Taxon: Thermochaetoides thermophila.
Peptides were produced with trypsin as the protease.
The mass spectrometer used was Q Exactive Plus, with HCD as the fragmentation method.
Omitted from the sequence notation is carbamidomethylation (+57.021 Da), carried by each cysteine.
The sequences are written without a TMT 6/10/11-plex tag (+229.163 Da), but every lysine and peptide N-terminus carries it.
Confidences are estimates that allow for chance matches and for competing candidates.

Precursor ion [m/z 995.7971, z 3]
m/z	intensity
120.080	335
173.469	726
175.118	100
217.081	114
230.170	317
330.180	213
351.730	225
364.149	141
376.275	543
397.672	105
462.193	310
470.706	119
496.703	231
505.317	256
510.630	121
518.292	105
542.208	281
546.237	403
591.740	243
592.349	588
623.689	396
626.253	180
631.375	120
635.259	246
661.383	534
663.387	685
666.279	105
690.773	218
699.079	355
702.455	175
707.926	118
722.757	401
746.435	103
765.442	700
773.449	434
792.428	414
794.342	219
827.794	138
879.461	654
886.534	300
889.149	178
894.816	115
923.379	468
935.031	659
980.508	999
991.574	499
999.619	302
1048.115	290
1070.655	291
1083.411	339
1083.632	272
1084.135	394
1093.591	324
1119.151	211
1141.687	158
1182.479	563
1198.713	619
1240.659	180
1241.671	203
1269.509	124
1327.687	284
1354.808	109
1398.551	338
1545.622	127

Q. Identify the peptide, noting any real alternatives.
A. ECM(ox)QECVSEFISFITSEASEK (prob. 0.99)

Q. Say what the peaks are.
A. 120.080 (immonium F); 230.170 (cleaved tag); 364.149 (internal-SEF); 376.275 (y1); 505.317 (y2); 592.349 (y3); 663.387 (y4); 666.279 (b3); 792.428 (y5); 794.342 (b4); 879.461 (y6); 923.379 (b5); 980.508 (y7); 1083.411 (b6); 1093.591 (y8); 1182.479 (b7); 1240.659 (y9); 1241.671 (y9 13C); 1269.509 (b8); 1327.687 (y10); 1398.551 (b9); 1545.622 (b10)
Likely interfering peptide: KDPKEEDPIEILAAEDGSGVGAALIAALTLER [z=4] - 175.118 (y1); 518.292 (y4); 631.375 (y5); 702.455 (b2); 773.449 (y7); 886.534 (y8); 999.619 (y9); 1070.655 (y10); 1141.687 (y11); 1198.713 (y12); 1354.808 (y14)